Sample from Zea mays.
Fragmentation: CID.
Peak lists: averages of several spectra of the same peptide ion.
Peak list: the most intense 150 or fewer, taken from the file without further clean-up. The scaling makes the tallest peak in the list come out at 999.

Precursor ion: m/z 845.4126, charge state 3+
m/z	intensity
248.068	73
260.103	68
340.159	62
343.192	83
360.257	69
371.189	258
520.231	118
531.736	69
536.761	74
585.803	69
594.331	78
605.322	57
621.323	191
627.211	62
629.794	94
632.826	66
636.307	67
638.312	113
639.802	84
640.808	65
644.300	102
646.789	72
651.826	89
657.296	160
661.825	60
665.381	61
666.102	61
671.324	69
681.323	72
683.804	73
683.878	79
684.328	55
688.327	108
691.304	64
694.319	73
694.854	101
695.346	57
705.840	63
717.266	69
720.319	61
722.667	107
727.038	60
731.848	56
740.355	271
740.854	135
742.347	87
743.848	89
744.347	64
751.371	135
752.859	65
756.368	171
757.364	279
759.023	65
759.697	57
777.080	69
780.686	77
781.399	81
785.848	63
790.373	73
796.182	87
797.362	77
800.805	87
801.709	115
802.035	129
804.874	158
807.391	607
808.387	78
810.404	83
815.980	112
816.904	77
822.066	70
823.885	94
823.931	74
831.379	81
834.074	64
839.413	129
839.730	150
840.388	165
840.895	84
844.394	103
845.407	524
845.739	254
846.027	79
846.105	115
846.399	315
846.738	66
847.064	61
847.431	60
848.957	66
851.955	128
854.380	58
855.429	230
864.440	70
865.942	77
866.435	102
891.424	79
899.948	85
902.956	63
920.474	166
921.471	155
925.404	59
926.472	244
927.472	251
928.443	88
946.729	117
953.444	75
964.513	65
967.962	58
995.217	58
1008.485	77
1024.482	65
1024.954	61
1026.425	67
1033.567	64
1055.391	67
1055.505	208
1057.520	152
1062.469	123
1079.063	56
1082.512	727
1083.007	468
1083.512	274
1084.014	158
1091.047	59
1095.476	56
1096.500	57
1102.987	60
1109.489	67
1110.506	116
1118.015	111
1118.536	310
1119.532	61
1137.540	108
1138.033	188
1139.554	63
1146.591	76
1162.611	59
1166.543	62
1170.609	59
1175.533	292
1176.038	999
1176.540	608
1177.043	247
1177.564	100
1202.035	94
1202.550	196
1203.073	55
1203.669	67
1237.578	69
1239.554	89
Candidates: {"ALDAPIFHVN(+0.98)GDDLEAVVHVC(+57.02)EL": 0.99}
Modified residues: deamidation on N10 and carbamidomethylation on C21 | Elemental formula: C112H172N28O37S | Calculated monoisotopic mass: 2533.2159 Da | Share of listed intensity explained: 39%
Peak assignments:
  343.192 a4
  371.189 b4
  520.231 y4
  594.331 PIFHV internal
  657.296 y5
  683.804 b13²⁺
  731.848 b14-NH3²⁺
  740.355 b14²⁺
  740.854 b14²⁺+i
  756.368 y6
  785.848 y14²⁺
  804.874 b15²⁺
  831.379 b16-H2O²⁺
  839.413 parent-H2O³⁺
  839.730 parent-NH3³⁺
  840.388 b16²⁺
  840.895 b16²⁺+i
  845.407 parent³⁺
  845.739 parent³⁺+i
  847.431 b8-H2O
  855.429 y7
  926.472 y8
  927.472 y8+i
  964.513 b9
  1055.505 y9
  1057.520 b20²⁺
  1082.512 y19²⁺
  1083.007 y19²⁺+i
  1083.512 y19²⁺+2i
  1084.014 y19²⁺+3i
  1118.015 y20²⁺
  1118.536 b11-H2O
  1119.532 b11-H2O+i
  1137.540 b21²⁺
  1138.033 b21²⁺+i
  1166.543 y21-H2O²⁺
  1175.533 y21²⁺
  1202.035 b22²⁺
  1202.550 b22²⁺+i